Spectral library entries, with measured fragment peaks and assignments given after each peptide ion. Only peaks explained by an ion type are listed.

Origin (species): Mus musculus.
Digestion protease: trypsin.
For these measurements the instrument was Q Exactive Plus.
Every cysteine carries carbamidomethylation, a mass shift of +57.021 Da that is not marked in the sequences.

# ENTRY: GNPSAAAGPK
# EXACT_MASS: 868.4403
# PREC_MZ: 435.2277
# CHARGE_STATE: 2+
(70.066,100) = immonium P
(84.081,42) = immonium K-NH3
(129.103,28) = y1-H2O
(147.112,5) = y1
(155.045,24) = b2-NH3
(157.097,6) = internal PS-CO
(172.072,24) = b2
(185.092,8) = internal PS
(244.165,5) = y2
(301.189,13) = y3
(349.695,25) = y8++
(372.226,6) = y4
(514.298,24) = y6
(601.332,52) = y7
(698.384,36) = y8
Probability correct: 99%

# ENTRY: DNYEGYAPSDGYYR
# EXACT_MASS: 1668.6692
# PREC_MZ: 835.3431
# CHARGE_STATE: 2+
(136.076,42) = immonium Y
(175.119,6) = y1
(202.082,4) = a2
(212.066,4) = b2-H2O
(230.077,60) = b2
(278.114,6) = internal NY
(293.114,13) = internal YE
(332.123,6) = internal YEG-H2O
(338.182,3) = y2
(350.135,6) = internal YEG
(376.115,4) = b3-NH3
(393.140,13) = b3
(505.155,3) = b4-NH3
(558.266,41) = y4
(562.180,4) = b5-NH3
(857.377,100) = y7
(928.415,57) = y8
(1091.481,12) = y9
(1092.491,13) = y9 isotope
(1148.495,50) = y10
(1277.548,21) = y11
Probability correct: 99%

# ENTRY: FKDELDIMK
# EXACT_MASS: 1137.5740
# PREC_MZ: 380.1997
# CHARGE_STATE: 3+
(84.045,8) = immonium E-H2O
(84.081,42) = immonium K-NH3
(86.097,100) = immonium L/I
(88.040,6) = immonium D
(102.055,8) = immonium E
(104.053,10) = immonium M
(120.081,65) = immonium F
(129.102,35) = y1-H2O
(130.086,16) = y1-NH3
(147.113,31) = y1
(201.123,15) = internal LD-CO
(217.082,2) = internal DE-CO
(217.136,2) = internal IM-CO
(229.118,9) = internal LD
(244.130,1) = internal KD
(245.076,6) = internal DE
(245.131,1) = internal IM
(260.142,2) = y2-H2O
(276.170,5) = b2
(278.153,32) = y2
(373.183,1) = b3-H2O
(391.196,4) = b3
(391.237,6) = y3
(502.231,2) = b4-H2O
(506.265,16) = y4
(520.237,7) = b4
(633.323,1) = b5
(748.352,2) = b6
Probability correct: 99%

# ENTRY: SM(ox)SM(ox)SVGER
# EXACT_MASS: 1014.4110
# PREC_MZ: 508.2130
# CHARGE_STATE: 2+
(102.055,1) = immonium E
(112.087,6) = immonium R-NH3
(158.092,7) = y1-NH3
(171.077,39) = b2-CH4SO
(175.119,60) = y1
(187.071,2) = internal GE
(217.063,4) = b2-H2O
(235.075,60) = b2
(258.108,6) = b3-CH4SO
(287.135,6) = y2-NH3
(304.096,7) = b3-H2O
(304.162,5) = y2
(322.107,12) = b3
(344.156,13) = y3-NH3
(361.183,39) = y3
(382.174,7) = y7-H2O++
(451.131,3) = b4-H2O
(455.694,2) = y8-H2O++
(460.252,17) = y4
(476.214,5) = parent-CH4SO++
(499.209,2) = parent-H2O++
(529.274,7) = y5-H2O
(547.284,46) = y5
(630.322,17) = y6-CH4SO
(694.319,13) = y6
(717.352,100) = y7-CH4SO
(763.342,7) = y7-H2O
(764.332,2) = y7-NH3
(781.350,76) = y7
Probability correct: 99%

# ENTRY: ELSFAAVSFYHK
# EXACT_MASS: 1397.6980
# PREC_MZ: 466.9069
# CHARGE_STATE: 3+
(102.055,5) = a1
(110.071,31) = immonium H
(120.081,100) = immonium F
(129.102,16) = y1-H2O
(130.086,10) = y1-NH3
(136.075,12) = immonium Y
(147.112,10) = y1
(215.139,31) = a2
(225.122,11) = b2-H2O
(243.132,4) = b2
(266.160,5) = y2-H2O
(284.171,20) = y2
(290.148,13) = internal FAA
(306.144,29) = internal SFA
(312.153,8) = b3-H2O
(417.220,20) = y7-H2O++
(447.233,14) = y3
(459.225,5) = b4-H2O
(535.229,4) = internal SFYH
(594.301,12) = y4
(681.332,52) = y5
(780.404,33) = y6
(851.437,17) = y7
(922.481,21) = y8
Probability correct: 99%